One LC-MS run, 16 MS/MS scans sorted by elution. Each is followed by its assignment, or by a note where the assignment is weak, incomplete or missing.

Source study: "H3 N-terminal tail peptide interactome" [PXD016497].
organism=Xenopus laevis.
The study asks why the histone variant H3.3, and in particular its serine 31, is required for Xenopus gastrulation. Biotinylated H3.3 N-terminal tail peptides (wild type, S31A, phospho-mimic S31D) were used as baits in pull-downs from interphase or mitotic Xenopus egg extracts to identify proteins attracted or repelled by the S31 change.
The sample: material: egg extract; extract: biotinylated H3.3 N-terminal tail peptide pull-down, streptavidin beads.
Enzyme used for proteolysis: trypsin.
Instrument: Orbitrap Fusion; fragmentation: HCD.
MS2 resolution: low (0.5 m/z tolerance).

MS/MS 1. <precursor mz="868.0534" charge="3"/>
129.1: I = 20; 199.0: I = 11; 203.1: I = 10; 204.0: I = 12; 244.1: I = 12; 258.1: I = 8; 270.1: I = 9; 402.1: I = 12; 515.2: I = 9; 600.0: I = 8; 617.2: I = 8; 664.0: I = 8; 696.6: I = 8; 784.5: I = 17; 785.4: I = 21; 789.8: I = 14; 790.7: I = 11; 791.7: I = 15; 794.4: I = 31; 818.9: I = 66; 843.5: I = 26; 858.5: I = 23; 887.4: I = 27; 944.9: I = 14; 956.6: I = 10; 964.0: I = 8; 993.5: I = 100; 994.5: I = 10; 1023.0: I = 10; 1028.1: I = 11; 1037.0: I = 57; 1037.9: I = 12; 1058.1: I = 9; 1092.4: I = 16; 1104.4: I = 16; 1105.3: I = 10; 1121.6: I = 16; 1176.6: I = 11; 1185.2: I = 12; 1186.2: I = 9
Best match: DTANQSPDSTEVAEERAHTDTAEK (good)
Chemical formula: C103H164N32O47 | Calculated mass: 2601.1427 Da | Precursor mass error: -1.6 ppm | Share of listed intensity explained: 42% | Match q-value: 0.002
Matched peaks: 887.4 [y16++]; 944.9 [y17++]; 993.5 [y18++]; 1037.0 [y19++]; 402.1 [b4]; 617.2 [b6]; 129.1 [y1-H2O]; 258.1 [y2-H2O]; 1028.1 [y19-H2O++]; 199.0 [b2-H2O]; 270.1 [b3-H2O]; 600.0 [b6-NH3]; 784.5 [y14-H2O++ or y7-NH3]

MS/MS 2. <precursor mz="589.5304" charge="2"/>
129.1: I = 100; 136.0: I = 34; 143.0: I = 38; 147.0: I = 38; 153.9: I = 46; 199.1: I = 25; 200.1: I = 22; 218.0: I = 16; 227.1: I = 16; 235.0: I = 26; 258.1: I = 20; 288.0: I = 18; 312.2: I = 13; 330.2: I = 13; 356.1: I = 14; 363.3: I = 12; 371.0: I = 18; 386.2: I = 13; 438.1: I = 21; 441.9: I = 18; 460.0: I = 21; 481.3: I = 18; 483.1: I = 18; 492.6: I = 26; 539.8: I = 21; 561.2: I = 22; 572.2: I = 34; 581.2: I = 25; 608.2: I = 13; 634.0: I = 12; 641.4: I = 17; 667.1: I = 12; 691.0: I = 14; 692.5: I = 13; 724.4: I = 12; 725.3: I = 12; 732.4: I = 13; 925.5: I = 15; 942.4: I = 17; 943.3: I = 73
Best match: no reliable match

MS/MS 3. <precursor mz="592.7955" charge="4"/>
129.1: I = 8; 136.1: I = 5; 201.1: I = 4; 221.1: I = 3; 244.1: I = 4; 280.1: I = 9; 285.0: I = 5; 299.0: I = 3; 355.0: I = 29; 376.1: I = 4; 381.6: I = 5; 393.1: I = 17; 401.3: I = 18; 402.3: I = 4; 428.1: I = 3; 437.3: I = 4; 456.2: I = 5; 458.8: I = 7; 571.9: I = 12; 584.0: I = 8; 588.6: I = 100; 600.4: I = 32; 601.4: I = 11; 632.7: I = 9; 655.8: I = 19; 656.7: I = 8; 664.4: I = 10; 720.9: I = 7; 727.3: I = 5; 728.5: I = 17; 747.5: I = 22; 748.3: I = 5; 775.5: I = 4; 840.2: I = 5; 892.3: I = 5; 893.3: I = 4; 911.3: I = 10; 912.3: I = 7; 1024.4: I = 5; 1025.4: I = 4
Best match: QGGTEDRLAIQGPEDNTARPSR (firm)
Chemical formula: C95H158N34O37 | Calculated mass: 2367.1527 Da | Precursor mass error: +0.1 ppm | Share of listed intensity explained: 60% | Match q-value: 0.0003
Matched peaks: 401.3 [y7++]; 458.8 [y8++]; 571.9 [y10++]; 600.4 [y11++]; 664.4 [y12++]; 720.9 [y13++]; 632.7 [y17+++]; 728.5 [y20+++]; 892.3 [b17++]; 244.1 [y2-H2O]; 456.2 [b5-NH3]; 911.3 [b9-NH3]; 775.5 [b15-H2O++]; 747.5 [y21+++ or y14-H2O++]; 588.6 [parent-H2O++++]; 912.3 [b9-NH3 13C]

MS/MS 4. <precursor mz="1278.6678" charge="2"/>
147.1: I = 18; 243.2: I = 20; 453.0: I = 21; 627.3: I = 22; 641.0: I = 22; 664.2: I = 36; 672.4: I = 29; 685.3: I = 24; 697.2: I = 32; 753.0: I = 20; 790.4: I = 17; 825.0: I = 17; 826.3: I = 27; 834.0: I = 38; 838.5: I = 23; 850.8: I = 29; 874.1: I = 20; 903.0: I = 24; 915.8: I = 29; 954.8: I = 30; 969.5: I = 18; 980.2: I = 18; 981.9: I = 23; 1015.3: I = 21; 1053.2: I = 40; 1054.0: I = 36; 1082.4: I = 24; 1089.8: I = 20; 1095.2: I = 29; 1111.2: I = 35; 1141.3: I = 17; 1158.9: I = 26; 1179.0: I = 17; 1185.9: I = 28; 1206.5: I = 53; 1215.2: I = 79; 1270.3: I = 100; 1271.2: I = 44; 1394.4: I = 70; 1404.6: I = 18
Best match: LSHDFPGEAAQIAHQKPRPTVEK (good)
Chemical formula: C113H178N34O34 | Calculated mass: 2555.3245 Da | Precursor mass error: -1.3 ppm | Share of listed intensity explained: 11% | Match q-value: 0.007
Matched peaks: 147.1 [y1]; 826.3 [y7]; 1082.4 [y9]; 1179.0 [y21++]; 453.0 [b4]; 697.2 [b6]

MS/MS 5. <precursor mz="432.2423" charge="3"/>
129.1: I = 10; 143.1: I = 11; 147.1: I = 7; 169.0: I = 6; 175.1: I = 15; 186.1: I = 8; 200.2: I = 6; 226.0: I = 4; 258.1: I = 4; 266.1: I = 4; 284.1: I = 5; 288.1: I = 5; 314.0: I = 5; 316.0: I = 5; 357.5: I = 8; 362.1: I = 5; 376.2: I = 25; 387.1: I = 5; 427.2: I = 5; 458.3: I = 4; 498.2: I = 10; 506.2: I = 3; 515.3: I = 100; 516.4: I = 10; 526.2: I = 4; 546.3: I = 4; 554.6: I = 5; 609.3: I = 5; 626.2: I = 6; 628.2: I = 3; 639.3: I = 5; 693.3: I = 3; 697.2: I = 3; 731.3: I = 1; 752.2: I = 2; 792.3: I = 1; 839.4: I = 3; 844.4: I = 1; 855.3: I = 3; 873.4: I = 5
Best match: KLQGELQDVHK (fair)
Matched peaks: 147.1 [y1]; 284.1 [y2]; 143.1 [y2++]; 498.2 [y4]; 626.2 [y5]; 427.2 [b4]; 506.2 [b9++]; 129.1 [y1-H2O]; 266.1 [y2-H2O]

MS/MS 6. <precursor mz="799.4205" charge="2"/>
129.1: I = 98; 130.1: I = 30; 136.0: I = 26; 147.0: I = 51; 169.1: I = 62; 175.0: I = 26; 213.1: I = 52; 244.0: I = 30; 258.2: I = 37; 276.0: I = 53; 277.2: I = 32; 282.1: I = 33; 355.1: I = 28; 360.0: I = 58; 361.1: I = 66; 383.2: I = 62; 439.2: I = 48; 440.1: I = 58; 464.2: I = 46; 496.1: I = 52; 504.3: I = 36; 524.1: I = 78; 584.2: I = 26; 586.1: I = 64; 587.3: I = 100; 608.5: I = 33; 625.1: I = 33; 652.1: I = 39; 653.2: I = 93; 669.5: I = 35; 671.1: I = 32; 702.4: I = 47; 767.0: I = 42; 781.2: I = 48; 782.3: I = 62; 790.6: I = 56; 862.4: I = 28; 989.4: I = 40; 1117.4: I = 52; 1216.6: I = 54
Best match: not identified

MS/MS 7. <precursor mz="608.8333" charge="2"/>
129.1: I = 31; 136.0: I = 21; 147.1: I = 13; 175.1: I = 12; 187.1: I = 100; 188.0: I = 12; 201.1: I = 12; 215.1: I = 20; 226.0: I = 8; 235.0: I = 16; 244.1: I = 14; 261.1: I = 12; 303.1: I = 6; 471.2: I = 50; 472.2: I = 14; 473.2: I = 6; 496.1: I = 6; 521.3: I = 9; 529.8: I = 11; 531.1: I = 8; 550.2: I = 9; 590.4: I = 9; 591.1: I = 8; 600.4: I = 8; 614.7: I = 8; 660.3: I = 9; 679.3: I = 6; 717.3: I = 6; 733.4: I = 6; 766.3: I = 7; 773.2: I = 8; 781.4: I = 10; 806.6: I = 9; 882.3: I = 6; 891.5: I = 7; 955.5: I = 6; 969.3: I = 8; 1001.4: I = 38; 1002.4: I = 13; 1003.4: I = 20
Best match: no confident match

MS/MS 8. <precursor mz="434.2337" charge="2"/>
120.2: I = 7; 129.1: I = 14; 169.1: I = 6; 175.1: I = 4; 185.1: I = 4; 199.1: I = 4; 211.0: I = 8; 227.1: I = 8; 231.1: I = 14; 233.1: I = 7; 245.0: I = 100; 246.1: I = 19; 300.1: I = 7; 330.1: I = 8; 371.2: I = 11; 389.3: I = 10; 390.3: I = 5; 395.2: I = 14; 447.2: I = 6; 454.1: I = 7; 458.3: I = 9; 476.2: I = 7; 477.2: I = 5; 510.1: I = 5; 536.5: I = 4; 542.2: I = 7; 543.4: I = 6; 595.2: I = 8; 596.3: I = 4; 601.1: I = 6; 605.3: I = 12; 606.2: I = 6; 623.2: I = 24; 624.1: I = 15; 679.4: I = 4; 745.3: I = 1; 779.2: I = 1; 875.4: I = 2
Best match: KFLSFPE (fair)
Matched peaks: 245.0 [y2]; 389.3 [b3]; 476.2 [b4]; 623.2 [b5]; 227.1 [y2-H2O]; 371.2 [b3-H2O]; 458.3 [b4-H2O]; 605.3 [b5-H2O]; 595.2 [a5]

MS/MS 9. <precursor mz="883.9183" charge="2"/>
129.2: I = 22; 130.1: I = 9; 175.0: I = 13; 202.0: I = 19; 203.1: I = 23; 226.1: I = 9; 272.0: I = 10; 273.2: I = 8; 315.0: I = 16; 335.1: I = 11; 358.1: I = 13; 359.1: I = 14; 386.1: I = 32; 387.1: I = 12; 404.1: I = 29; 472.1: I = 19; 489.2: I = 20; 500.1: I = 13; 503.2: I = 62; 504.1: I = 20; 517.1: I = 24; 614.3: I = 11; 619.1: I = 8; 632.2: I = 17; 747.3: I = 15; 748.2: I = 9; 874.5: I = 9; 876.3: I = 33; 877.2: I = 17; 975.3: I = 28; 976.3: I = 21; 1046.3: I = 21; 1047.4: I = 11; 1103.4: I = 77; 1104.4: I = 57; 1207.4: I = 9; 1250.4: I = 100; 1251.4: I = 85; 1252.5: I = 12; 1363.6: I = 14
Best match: MASNIFGAVEDEPASTK (firm)
Chemical formula: C75H119N19O28S | Calculated mass: 1765.8193 Da | Precursor mass error: +1.6 ppm | Share of listed intensity explained: 81% | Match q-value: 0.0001
Matched peaks: 335.1 [y3]; 503.2 [y5]; 632.2 [y6]; 747.3 [y7]; 876.3 [y8]; 975.3 [y9]; 1046.3 [y10]; 1103.4 [y11]; 1250.4 [y12]; 1363.6 [y13]; 203.1 [b2]; 404.1 [b4]; 517.1 [b5]; 614.3 [y6-H2O]; 272.0 [b3-H2O]; 386.1 [b4-H2O]; 500.1 [b5-NH3]; 175.0 [a2]; 489.2 [a5]; 504.1 [y5 13C]; 748.2 [y7 13C]; 877.2 [y8 13C]; 976.3 [y9 13C]; 1047.4 [y10 13C]; 1104.4 [y11 13C]; 1251.4 [y12 13C]

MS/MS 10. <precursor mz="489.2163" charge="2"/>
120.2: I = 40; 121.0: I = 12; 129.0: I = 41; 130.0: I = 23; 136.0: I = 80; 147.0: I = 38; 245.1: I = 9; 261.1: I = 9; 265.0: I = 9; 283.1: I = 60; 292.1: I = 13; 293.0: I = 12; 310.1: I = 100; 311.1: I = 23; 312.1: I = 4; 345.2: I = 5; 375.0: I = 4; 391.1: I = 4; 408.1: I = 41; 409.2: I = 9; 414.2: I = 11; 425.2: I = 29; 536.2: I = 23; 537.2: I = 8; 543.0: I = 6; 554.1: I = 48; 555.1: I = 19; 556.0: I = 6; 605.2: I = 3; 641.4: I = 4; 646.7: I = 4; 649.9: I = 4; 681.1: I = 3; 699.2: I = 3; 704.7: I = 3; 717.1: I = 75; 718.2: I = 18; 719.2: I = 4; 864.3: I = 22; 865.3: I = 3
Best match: [Acetyl]-AFYEDYK (firm)
Chemical formula: C47H60N8O15 | Calculated mass: 976.4178 Da | Precursor mass error: +0.2 ppm | Share of listed intensity explained: 69% | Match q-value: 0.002
Matched peaks: 147.0 [y1]; 310.1 [y2]; 425.2 [y3]; 554.1 [y4]; 717.1 [y5]; 864.3 [y6]; 261.1 [b2]; 129.0 [y1-H2O]; 292.1 [y2-H2O]; 408.1 [y3-NH3]; 536.2 [y4-H2O]; 699.2 [y5-H2O]; 136.0 [imm(Y)]; 409.2 [y3-NH3 13C]; 555.1 [y4 13C]; 718.2 [y5 13C]; 865.3 [y6 13C]

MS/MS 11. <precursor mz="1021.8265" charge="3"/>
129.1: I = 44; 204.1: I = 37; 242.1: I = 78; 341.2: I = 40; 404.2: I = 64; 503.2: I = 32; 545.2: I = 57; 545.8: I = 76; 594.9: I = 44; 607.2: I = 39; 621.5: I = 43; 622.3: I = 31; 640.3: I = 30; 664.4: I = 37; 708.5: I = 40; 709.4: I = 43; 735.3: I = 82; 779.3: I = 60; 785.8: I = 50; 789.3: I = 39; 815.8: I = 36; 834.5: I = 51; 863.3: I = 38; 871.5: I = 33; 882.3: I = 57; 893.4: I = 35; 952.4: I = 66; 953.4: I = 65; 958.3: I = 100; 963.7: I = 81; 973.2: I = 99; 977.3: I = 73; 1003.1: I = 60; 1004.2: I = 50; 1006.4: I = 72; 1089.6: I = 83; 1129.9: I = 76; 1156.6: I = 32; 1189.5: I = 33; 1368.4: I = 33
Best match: unidentified

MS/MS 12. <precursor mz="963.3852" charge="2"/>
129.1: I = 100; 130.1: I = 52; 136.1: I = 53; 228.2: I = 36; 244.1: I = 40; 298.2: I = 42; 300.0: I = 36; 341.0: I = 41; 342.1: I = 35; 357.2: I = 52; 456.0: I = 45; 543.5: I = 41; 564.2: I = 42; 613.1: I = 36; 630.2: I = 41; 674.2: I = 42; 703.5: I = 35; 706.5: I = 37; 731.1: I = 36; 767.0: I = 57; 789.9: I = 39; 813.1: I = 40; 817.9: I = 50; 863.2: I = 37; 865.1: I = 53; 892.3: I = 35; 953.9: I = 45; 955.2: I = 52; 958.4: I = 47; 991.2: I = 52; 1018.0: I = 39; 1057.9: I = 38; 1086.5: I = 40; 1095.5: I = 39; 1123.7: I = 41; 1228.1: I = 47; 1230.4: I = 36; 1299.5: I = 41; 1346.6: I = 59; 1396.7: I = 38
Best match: unidentified

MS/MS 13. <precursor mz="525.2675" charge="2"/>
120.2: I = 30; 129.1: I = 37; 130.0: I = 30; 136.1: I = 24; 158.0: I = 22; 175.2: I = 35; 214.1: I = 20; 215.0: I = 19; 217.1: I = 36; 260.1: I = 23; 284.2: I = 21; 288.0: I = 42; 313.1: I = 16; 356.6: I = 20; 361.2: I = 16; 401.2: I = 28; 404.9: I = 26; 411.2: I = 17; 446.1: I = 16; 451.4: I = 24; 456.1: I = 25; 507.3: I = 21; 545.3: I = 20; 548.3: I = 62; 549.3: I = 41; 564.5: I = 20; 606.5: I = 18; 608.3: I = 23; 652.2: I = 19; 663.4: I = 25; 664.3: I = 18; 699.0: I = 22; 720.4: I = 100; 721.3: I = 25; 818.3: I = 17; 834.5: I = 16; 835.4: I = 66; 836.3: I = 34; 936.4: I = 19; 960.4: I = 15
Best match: [Acetyl]-ATDGDFLLR (firm)
Chemical formula: C46H72N12O16 | Calculated mass: 1048.5189 Da | Precursor mass error: +1.4 ppm | Share of listed intensity explained: 45% | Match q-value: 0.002
Matched peaks: 175.2 [y1]; 288.0 [y2]; 401.2 [y3]; 548.3 [y4]; 663.4 [y5]; 720.4 [y6]; 361.2 [y6++]; 835.4 [y7]; 936.4 [y8]; 215.0 [b2]; 158.0 [y1-NH3]; 721.3 [y6 13C]; 836.3 [y7 13C]

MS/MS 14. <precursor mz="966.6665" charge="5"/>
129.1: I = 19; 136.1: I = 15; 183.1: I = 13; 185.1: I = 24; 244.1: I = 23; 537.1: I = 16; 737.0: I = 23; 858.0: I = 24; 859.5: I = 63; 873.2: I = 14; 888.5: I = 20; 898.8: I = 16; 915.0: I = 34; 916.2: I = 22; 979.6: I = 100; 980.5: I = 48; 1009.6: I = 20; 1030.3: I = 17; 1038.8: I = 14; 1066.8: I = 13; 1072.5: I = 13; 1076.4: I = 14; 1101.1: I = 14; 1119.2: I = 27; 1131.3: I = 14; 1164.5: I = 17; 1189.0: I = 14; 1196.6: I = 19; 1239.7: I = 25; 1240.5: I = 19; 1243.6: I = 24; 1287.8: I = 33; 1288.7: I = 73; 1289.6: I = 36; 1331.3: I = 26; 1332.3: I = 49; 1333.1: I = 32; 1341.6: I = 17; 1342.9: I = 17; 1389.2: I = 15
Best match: VPLLAHNDLRDDLIENEPISPSEEDNSGEERTWIWWHNFR (good)
Chemical formula: C214H314N60O69 | Calculated mass: 4828.2906 Da | Precursor mass error: +1.1 ppm | Share of listed intensity explained: 37% | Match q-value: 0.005
Matched peaks: 1009.6 [y15++]; 1239.7 [y19++]; 1287.8 [y20++]; 859.5 [y20+++]; 888.5 [y21+++]; 737.0 [b13++]; 858.0 [b15++]; 915.0 [b16++]; 979.6 [b17++]; 1341.6 [b12-H2O]; 1119.2 [b20-H2O++]

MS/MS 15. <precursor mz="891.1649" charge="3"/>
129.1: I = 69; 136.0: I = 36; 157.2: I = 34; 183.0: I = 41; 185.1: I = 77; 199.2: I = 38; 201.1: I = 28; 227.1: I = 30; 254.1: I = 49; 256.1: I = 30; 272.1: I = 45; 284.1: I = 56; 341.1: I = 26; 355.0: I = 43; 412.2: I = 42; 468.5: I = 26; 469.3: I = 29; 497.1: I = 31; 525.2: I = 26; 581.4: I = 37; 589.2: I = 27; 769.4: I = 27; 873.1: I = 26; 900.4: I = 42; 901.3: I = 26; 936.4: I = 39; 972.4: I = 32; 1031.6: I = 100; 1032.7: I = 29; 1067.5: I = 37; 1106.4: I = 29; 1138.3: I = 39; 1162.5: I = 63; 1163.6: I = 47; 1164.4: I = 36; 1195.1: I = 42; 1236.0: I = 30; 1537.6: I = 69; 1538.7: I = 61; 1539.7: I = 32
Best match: AIVLAAAPGEKLPMFPEPLHVFAPR (good)
Chemical formula: C127H199N31O30S | Calculated mass: 2670.4720 Da | Precursor mass error: +0.3 ppm | Share of listed intensity explained: 56% | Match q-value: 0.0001
Matched peaks: 272.1 [y2]; 589.2 [y5]; 936.4 [y8]; 469.3 [y8++]; 1162.5 [y10]; 1537.6 [y13]; 769.4 [y13++]; 1031.6 [y18++]; 1067.5 [y19++]; 1138.3 [y21++]; 1195.1 [y22++]; 185.1 [b2]; 284.1 [b3]; 199.2 [b4++]; 254.1 [y2-H2O]; 157.2 [a2]; 256.1 [a3]; 1163.6 [y10 13C]; 1538.7 [y13 13C]

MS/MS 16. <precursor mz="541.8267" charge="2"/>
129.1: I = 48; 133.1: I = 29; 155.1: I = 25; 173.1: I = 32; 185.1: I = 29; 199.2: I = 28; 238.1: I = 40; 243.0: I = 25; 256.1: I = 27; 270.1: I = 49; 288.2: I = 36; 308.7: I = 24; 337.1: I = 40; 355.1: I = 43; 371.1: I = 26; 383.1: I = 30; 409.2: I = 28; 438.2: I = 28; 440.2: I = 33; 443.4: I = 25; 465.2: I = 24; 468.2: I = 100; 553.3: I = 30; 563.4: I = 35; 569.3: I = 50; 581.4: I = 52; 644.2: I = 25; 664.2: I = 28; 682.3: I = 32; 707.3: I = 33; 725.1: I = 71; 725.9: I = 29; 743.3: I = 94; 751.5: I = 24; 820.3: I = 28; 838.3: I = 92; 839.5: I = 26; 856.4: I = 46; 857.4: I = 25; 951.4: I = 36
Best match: unidentified